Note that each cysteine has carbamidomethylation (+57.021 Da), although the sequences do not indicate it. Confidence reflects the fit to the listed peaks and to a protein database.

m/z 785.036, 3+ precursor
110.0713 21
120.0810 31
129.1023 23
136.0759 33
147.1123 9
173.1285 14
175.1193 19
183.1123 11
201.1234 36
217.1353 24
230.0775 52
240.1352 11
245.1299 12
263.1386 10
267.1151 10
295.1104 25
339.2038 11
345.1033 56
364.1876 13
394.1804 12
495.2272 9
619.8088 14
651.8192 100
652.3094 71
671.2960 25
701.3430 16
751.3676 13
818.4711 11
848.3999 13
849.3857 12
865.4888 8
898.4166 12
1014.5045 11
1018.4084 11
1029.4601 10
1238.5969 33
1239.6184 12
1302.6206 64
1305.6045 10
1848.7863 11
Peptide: NDDLTVYMVPFENHM[Oxidation]VLGSR, probable, 90%
Calculated mass: 2352.0879 Da
Intensity explained: 65%
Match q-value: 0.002
Source protein: Glycerol-3-phosphate dehydrogenase (Gpo3, Q8MR87)
Protein's organism: Drosophila melanogaster
Interpreted peaks:
110.0713	imm H
120.0810	imm F
136.0759	imm Y
173.1285	internal-TV-CO
175.1193	y1
183.1123	internal-TV-H2O
201.1234	internal-TV
217.1353	internal-PF-CO
230.0775	b2
245.1299	internal-PF
263.1386	internal-VY
267.1151	internal-YM-CO
295.1104	internal-YM
345.1033	b3
364.1876	internal-TVY
394.1804	internal-VYM
495.2272	internal-TVYM
651.8192	y11++
701.3430	y12++
848.3999	y14++
1302.6206	y11

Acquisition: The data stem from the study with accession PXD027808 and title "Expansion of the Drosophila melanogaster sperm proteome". Taxon: Drosophila melanogaster. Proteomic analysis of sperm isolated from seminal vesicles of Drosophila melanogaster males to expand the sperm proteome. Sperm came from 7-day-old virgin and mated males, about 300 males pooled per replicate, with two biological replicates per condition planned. Sample conditions: strain: w1118; material: sperm from seminal vesicles; time: 7 days old; medium: cornmeal medium. Protease: trypsin. Instrument of acquisition: Q Exactive.